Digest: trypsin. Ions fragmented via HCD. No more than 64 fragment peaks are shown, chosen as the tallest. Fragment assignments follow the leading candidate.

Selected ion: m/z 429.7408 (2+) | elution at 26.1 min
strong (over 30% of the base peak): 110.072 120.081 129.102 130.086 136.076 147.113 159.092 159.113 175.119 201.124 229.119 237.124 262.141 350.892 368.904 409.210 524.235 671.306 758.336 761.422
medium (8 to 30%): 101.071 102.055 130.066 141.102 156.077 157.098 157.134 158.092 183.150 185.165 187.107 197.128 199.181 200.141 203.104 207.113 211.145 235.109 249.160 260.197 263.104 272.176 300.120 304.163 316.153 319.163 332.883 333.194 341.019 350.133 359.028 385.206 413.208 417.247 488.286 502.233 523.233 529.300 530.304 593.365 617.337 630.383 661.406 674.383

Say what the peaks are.
y1+ = 147.11, y2+ = 260.20, y5+ = 674.38, y6+ = 761.42, b3+ = 300.12, b4+ = 413.21, y1-H2O+ = 129.10, y1-NH3+ = 130.09, a2+ = 157.10, a4+ = 385.21, imm W = 159.09

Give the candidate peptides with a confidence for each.
PSDIWIK
Match confidence: very likely, 85%
Likely also present: VSFDFDK, 2+, precursor 429.21. Ions: b2+ = 187.11, y2+ = 262.14, y3+ = 409.21, y4+ = 524.24, y5+ = 671.31, y6+ = 758.34